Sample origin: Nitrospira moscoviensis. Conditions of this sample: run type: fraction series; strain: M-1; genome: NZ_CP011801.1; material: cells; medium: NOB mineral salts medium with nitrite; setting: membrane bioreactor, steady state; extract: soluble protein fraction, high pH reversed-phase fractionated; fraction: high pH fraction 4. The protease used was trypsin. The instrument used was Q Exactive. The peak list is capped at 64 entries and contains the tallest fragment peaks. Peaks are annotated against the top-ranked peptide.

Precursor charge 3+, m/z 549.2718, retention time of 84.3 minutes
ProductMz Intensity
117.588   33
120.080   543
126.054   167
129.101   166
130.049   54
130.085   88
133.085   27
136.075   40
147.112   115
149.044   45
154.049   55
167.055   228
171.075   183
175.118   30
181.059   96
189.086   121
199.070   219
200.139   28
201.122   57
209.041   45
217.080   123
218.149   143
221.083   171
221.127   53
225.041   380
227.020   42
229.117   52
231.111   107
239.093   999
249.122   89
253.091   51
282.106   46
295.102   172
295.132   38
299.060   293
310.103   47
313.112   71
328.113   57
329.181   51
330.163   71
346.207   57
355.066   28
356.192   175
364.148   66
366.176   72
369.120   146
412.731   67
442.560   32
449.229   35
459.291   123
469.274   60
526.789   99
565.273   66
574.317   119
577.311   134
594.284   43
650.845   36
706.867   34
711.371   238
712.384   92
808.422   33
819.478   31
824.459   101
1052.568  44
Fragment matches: 147.112 is y1; 218.149 is y2; 346.207 is y3; 459.291 is y4; 574.317 is y5; 711.371 is y6; 356.192 is y6++; 824.459 is y7; 412.731 is y7++; 469.274 is y8++; 1052.568 is y9; 526.789 is y9++; 577.311 is y10++; 650.845 is y11++; 217.080 is b2; 129.101 is y1-H2O; 130.085 is y1-NH3; 200.139 is y2-H2O; 201.122 is y2-NH3; 329.181 is y3-NH3; 199.070 is b2-H2O; 328.113 is b3-H2O; 189.086 is a2; 330.163 is int. TDL; 364.148 is int. SEF; 366.176 is int. LHD; 120.080 is immonium F
Shortlist:
1) ESEFTDLLHDIQAK	confident
Molecular formula: C72H112N18O26 | Theoretical neutral mass: 1644.7995 Da | Share of listed intensity explained: 43% | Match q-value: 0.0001 | Protein match: 2-aminoethylphosphonate--pyruvate transaminase (phnW, A0A0K2G858) | Protein positions: 28-41 | Species: Nitrospira moscoviensis